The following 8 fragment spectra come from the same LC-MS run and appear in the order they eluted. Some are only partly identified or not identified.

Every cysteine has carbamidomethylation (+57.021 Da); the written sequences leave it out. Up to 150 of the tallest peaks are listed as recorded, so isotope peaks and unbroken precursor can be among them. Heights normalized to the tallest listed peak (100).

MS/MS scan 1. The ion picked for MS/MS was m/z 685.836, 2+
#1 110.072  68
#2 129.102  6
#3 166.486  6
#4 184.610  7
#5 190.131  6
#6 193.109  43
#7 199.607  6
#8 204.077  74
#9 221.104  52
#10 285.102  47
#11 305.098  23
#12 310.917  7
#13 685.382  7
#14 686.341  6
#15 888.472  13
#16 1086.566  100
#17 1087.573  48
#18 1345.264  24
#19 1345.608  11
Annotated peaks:
* 110.072 = immonium H
* 221.104 = b2-CH4SO
* 285.102 = b2
* 888.472 = y7
* 1086.566 = y9
* 1087.573 = y9 isotope
Candidates, best first:
1) HM(+15.99)PTPNQLFNR - 0.60

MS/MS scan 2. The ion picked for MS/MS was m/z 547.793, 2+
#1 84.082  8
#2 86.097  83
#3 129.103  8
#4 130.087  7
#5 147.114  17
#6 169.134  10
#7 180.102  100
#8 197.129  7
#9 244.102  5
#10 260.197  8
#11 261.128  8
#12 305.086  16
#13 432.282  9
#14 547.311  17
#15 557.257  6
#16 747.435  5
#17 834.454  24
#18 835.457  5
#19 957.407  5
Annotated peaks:
* 84.082 = immonium K-NH3
* 86.097 = immonium L/I
* 129.103 = y1-H2O
* 130.087 = y1-NH3
* 147.114 = y1
* 197.129 = b2-CH4SO
* 260.197 = y2
* 261.128 = b2
* 432.282 = y4
* 747.435 = y7
* 834.454 = y8
* 835.457 = y8 isotope
Candidates, best first:
1) LM(+15.99)SSLDTAIK - 0.99
Source protein: Uncharacterized protein (SMACR_05172, A0A8S8ZQX4) | Protein positions: 431-440

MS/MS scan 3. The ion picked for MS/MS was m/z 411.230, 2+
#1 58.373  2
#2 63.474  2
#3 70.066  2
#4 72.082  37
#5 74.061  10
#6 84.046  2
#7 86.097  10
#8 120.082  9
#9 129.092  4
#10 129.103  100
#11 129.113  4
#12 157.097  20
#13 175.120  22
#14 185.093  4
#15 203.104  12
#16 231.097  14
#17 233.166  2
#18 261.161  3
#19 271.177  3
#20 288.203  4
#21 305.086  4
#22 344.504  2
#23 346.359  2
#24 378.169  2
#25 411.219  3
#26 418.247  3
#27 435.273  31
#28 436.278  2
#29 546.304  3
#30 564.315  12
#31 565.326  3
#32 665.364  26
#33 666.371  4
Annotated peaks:
* 72.082 = immonium V
* 74.061 = immonium T
* 84.046 = immonium E-H2O
* 86.097 = immonium L/I
* 120.082 = immonium F
* 129.103 = a2
* 129.113 = immonium R
* 157.097 = b2
* 175.120 = y1
* 203.104 = int TE-CO
* 231.097 = int TE
* 233.166 = int FL-CO
* 261.161 = int FL
* 271.177 = y2-NH3
* 288.203 = y2
* 378.169 = int TEF
* 418.247 = y3-NH3
* 435.273 = y3
* 436.278 = y3 isotope
* 546.304 = y4-H2O
* 564.315 = y4
* 665.364 = y5
* 666.371 = y5 isotope
Candidates, best first:
1) GVTEFLR - 0.99
Source protein: glucokinase (SMACR_01265, A0A8S8ZXR2) | Protein positions: 225-231

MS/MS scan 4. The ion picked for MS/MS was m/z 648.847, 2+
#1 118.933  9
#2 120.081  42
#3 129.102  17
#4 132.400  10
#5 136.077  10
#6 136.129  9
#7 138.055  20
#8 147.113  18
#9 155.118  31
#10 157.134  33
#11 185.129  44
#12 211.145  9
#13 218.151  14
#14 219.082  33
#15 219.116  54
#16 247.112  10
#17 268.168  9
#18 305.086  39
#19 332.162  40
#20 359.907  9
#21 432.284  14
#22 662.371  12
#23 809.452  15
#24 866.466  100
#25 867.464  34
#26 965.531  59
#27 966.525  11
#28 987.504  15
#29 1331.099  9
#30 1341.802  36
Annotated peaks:
* 120.081 = immonium F
* 129.102 = y1-H2O
* 147.113 = y1
* 157.134 = a2
* 185.129 = b2
* 218.151 = y2
* 219.082 = int AM(+15.99)
* 219.116 = int M(+15.99)V-CO
* 247.112 = int M(+15.99)V
* 268.168 = b3-CH4SO
* 332.162 = b3
* 432.284 = y4
* 662.371 = y6
* 809.452 = y7
* 866.466 = y8
* 867.464 = y8 isotope
* 965.531 = y9
Candidates, best first:
1) LAM(+15.99)VGFTETLAK - 0.99
Source protein: Peroxisomal hydratase-dehydrogenase-epimerase (SMACR_09269, A0A8S8ZHD1) | Protein positions: 169-180

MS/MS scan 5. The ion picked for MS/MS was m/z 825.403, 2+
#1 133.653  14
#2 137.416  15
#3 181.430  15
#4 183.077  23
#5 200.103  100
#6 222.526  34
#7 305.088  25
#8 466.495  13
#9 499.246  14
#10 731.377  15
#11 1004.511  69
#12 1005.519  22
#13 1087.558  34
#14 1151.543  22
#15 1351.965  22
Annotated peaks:
* 183.077 = b2-NH3
* 200.103 = b2
* 499.246 = b5
* 1004.511 = y9
* 1005.519 = y9 isotope
* 1087.558 = y10-CH4SO
* 1151.543 = y10
Candidates, best first:
1) AQADIM(+15.99)GSDLLCIAR - 0.60

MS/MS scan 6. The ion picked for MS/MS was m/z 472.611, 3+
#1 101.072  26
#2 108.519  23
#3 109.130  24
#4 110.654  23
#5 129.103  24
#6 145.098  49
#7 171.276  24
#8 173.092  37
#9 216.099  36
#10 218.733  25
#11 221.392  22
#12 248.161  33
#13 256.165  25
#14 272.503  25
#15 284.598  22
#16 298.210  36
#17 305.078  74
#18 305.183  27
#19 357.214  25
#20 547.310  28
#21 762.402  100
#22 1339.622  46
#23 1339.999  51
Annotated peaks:
* 101.072 = immonium Q
* 129.103 = y1-H2O
* 145.098 = a2
* 173.092 = b2
* 248.161 = y2
* 256.165 = int ALA
* 305.183 = y3
* 357.214 = b4
* 547.310 = y5
* 762.402 = y7
Candidates, best first:
1) TALALAISQELGTK - 0.90
Source protein: RuvB-like helicase (SMACR_12785, A0A8S8ZS99) | Protein positions: 78-91

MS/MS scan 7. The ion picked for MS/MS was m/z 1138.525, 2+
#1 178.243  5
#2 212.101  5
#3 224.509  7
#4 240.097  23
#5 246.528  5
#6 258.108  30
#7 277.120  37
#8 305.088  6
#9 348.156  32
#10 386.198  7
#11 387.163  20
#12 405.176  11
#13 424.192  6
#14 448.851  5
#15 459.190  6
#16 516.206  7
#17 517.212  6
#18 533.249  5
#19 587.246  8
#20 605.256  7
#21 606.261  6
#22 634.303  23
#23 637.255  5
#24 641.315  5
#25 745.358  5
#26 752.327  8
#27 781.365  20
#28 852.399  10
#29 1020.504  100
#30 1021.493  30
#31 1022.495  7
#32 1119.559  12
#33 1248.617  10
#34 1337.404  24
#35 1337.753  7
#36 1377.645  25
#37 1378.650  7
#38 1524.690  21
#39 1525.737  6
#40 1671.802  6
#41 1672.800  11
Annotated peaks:
* 240.097 = b2-H2O
* 258.108 = b2
* 277.120 = int FE
* 348.156 = int FEA
* 386.198 = y3-H2O
* 387.163 = b3-H2O
* 405.176 = b3
* 516.206 = b4-H2O
* 533.249 = y4
* 587.246 = b5-H2O
* 605.256 = b5
* 634.303 = y5
* 752.327 = b6
* 781.365 = y6
* 852.399 = y7
* 1020.504 = y9
* 1119.559 = y10
* 1248.617 = y11
* 1377.645 = y12
* 1378.650 = y12 isotope
* 1524.690 = y13
* 1671.802 = y14
* 1672.800 = y14 isotope
Candidates, best first:
1) EQFEAFFEEVPAAFTEQEK - 0.99
Source protein: MGS-like domain-containing protein (SMACR_05730, A0A8S8ZBR0) | Protein positions: 508-526

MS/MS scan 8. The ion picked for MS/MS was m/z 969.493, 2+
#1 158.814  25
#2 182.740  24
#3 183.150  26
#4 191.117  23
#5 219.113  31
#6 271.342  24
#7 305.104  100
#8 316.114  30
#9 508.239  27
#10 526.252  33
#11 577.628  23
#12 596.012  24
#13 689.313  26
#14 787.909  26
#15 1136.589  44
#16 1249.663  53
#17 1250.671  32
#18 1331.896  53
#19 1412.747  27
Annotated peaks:
* 316.114 = b3
* 508.239 = b5-H2O
* 526.252 = b5
* 689.313 = b6
* 1136.589 = y10
* 1249.663 = y11
* 1250.671 = y11 isotope
* 1412.747 = y12
Candidates, best first:
1) (+42.01)-SEGPLYLGFDLSTQQLK - 0.90
Source protein: Xylulose kinase (SMACR_02164, A0A8S8ZWA5) | Protein positions: 2-18

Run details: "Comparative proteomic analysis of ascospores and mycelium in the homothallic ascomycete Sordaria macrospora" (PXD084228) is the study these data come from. Taxonomy: Sordaria macrospora. The sample: genotype: wild type; medium: SWG medium. The digesting enzyme was trypsin. The peptide ions were fragmented by HCD; the mass spectrometer was Q Exactive HF.